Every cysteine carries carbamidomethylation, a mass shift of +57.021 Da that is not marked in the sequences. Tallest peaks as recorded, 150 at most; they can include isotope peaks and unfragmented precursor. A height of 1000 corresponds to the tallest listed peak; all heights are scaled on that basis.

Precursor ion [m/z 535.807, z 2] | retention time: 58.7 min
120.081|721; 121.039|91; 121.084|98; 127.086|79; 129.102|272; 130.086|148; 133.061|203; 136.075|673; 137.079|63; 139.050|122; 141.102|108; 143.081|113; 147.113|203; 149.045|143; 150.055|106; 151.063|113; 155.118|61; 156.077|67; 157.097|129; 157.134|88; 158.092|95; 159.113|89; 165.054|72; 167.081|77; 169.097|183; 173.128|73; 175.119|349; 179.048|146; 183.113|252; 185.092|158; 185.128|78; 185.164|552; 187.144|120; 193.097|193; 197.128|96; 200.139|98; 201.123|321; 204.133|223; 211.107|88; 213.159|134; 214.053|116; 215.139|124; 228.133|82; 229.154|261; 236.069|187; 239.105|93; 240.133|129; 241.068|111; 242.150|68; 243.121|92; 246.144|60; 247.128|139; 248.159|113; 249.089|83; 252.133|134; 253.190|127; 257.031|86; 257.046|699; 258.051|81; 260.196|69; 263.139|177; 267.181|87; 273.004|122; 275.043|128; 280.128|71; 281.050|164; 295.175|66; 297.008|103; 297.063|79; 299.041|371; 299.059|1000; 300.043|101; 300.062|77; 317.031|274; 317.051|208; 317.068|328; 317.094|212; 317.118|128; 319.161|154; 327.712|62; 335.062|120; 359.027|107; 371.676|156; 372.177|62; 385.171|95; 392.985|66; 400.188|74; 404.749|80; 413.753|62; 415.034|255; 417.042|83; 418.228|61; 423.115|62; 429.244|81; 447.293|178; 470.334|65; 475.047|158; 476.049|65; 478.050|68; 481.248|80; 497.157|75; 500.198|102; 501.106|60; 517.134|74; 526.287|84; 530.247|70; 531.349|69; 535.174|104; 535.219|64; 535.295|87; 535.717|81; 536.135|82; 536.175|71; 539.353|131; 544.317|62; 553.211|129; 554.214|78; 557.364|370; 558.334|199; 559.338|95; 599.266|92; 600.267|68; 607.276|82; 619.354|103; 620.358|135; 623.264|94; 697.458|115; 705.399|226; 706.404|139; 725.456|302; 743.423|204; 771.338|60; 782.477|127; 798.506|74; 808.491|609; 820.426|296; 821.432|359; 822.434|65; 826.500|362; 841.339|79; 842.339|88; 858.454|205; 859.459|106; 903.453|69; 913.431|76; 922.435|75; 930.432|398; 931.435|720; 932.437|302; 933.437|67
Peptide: LVDPDTAVLK
Conf.: 0.35
Runners-up: nothing close
Matched peaks:
129.102  y1-H2O
130.086  y1-NH3
147.113  y1
185.164  a2
213.159  b2
260.196  y2
531.349  y5
743.423  y7
858.454  y8
859.459  y8 M+1

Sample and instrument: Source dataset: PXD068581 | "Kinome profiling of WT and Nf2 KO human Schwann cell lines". The sample was taken from Homo sapiens. Cell lysates (1 mg protein) enriched on multiplexed kinase inhibitor beads (MIB), eluted, reduced, alkylated, trypsin digested, desalted; nanoLC C18 120-min gradient, Orbitrap data-dependent HCD MS/MS. Sample conditions: strain: hTERT ipn02.3 2lambda Schwann cell line; material: cultured Schwann cells; genotype: NF2 knockout; clone: NF2 knockout clone 3; medium: DMEM with 10% fetal bovine serum; extract: multiplexed kinase inhibitor bead (MIB) enrichment. The proteins were cleaved with trypsin. Note that the data were acquired on Q Exactive HF with HCD fragmentation.